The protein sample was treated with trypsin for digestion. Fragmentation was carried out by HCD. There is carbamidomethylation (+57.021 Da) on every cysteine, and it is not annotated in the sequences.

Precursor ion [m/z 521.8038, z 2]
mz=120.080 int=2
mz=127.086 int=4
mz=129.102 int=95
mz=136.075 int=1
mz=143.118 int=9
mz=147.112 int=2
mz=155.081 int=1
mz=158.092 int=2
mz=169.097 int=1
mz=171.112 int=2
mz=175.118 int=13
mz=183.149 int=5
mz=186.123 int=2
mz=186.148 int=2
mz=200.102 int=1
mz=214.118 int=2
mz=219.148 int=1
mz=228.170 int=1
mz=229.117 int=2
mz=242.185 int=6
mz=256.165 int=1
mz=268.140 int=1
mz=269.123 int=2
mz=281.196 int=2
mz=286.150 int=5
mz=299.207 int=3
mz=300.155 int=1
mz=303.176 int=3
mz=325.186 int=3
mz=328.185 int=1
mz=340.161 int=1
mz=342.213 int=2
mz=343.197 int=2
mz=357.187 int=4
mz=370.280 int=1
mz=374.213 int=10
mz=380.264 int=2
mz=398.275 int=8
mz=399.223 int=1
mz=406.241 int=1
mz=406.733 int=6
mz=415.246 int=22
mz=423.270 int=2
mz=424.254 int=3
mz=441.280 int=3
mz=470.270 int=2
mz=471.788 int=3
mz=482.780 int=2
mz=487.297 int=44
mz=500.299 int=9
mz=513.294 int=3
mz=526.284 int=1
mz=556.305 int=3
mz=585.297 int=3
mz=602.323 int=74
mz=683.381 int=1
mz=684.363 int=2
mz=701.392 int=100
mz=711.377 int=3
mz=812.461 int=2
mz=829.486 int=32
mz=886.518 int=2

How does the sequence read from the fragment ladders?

Precursor record: m/z 521.8038 | charge 2+ | neutral mass 1041.593 Da.

Take water plus a proton (19.018) as the start and read the y series from the C-terminus:
y1 175.118: +156.100 = R
y2 303.176: +128.058 = Q
y3 374.213: +71.037 = A
y4 487.297: +113.084 = L/I
y5 602.323: +115.026 = D
y6 701.392: +99.069 = V
y7 829.486: +128.094 = K
Mass difference, last y ion to MH+: 213.11 = a gap that fits G + R, or N + V (order open)

With a proton (1.007) as the starting point, the b ladder from the N-terminus reads:
b2 214.118: +213.111 = a gap that fits G + R, or N + V (order open)
b3 342.213: +128.095 = K
b4 441.280: +99.067 = V
b5 556.305: +115.025 = D

From these steps alone: <213.111>KVDLAQR. Each L may be isoleucine.

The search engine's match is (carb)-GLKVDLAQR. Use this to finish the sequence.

The gap of 213.111 is (carb)-GL, calculated 213.111.
The peptide's calculated mass is 1041.593 Da.

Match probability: 99%
Fragment ions: 701.39 y6, 602.32 y5, 487.30 y4, 829.49 y7, 415.25 y7^2, 175.12 y1, 374.21 y3, 242.19 internal LK, 406.73 y7-17^2, 286.15 y2-17, 357.19 y3-17, 325.19 b3-17, 441.28 b4, 303.18 y2, 585.30 y5-17, 424.25 b4-17, 471.79 y8^2, 513.29 prec-17^2, 556.31 b5, 423.27 b4-18, 343.20 internal KVD, 214.12 b2, 158.09 y1-17, 812.46 y7-17, 684.36 y6-17, 470.27 y4-17, 342.21 b3, 186.12 a2, 229.12 internal DL, 200.10 internal AQ, 328.19 internal VDL, 300.16 internal DLA, 399.22 internal VDLA, 406.24 y7-18^2, 228.17 internal KV, 683.38 y6-18